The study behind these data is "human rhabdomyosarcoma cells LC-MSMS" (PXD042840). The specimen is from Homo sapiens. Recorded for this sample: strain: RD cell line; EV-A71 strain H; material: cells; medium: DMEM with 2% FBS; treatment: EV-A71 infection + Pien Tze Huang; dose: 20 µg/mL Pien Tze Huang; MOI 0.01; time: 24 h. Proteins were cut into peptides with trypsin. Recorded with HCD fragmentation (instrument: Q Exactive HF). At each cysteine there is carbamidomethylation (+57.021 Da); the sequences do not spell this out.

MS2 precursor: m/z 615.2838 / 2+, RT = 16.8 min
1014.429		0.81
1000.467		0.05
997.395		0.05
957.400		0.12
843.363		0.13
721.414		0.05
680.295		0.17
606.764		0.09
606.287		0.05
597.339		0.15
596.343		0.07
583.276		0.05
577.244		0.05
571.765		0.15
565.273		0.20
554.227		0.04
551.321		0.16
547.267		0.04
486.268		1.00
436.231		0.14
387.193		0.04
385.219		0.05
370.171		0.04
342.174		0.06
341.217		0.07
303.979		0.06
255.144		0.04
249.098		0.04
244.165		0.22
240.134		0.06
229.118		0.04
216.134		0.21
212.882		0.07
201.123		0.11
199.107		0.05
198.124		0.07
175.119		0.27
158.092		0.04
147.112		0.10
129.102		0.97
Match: SKGNYDEGFGR (very high)
Modified residues: none
Elemental formula: C52H76N16O19
Calculated monoisotopic mass: 1228.5473 Da
Mass error: +4.7 ppm
Intensity explained: 42%
Bonds covered: 8 of 10
Source protein: LIM domain-containing protein 2 (LIMD2, Q9BT23)
Organism: Homo sapiens
Neutral mass: 1228.553 Da
Residues the ladder does not order: G8-G10
Labelled peaks: 158.092 y1-NH3; 175.119 y1; 198.124 b2-H2O; 199.107 b2-NH3; 216.134 b2; 255.144 b3-H2O; 370.171 b4-NH3; 436.231 y4; 547.267 y5-H2O; 565.273 y5; 571.765 y10++; 606.764 parent-NH3++; 680.295 y6; 843.363 y7; 957.400 y8; 997.395 y9-NH3; 1014.429 y9